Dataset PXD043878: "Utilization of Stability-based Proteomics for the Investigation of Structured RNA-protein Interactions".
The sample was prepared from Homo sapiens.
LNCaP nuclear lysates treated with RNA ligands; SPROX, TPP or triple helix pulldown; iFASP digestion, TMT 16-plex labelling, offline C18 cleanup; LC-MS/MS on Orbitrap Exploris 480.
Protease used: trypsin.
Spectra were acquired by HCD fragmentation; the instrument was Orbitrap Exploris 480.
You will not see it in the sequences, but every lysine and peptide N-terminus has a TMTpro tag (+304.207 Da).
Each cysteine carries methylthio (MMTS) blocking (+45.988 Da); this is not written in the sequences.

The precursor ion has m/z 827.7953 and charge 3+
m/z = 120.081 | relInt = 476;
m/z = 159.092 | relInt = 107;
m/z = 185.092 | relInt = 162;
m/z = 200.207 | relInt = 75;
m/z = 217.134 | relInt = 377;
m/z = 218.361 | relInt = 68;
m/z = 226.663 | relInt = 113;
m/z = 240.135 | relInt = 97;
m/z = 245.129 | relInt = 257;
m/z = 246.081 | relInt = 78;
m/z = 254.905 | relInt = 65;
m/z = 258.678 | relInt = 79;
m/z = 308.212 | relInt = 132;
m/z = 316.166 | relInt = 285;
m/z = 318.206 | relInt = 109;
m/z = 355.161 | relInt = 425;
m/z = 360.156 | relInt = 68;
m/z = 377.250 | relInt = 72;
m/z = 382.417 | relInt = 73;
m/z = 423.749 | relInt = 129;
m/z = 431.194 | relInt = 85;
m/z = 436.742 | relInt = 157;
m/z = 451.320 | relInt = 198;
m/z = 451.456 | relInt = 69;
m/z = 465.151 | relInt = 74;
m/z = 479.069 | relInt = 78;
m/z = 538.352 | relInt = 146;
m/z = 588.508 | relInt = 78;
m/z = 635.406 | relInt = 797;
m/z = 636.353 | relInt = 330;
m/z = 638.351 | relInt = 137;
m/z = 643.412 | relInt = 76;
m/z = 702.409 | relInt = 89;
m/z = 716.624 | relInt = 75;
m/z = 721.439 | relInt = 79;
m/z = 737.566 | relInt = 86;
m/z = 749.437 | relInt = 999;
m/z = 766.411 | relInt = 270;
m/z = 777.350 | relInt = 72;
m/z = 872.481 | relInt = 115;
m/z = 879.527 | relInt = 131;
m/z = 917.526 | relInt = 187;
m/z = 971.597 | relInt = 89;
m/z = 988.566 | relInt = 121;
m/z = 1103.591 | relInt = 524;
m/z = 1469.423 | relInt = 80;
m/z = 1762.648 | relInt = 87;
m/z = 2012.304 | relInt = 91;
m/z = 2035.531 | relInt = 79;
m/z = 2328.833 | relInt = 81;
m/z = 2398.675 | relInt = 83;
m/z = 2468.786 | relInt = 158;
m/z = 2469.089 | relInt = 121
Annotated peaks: [(451.320, "y1"), (538.352, "y2"), (635.406, "y3"), (318.206, "y3^2"), (879.527, "y5"), (636.353, "b3"), (749.437, "b4"), (917.526, "b6"), (988.566, "b7"), (1103.591, "b8"), (721.439, "a4"), (185.092, "int PS"), (217.134, "int PF-CO"), (240.135, "int PAA"), (245.129, "int PF"), (316.166, "int PFA"), (355.161, "int PAAD"), (360.156, "int DPF"), (431.194, "int ADPF"), (120.081, "imm(F)")]
Best hit: TTELPAADPFALAPFPSK, probability 99%
Mods: only the fixed ones
Formula: C104[13C]14H183N21[15N]4O32
Matched intensity: 64%
Bonds covered: 9 of 17
Observed mass: 2480.364 Da
Residues the ladder does not order: T1-E3, P5-A6, P9-A13, P14-F15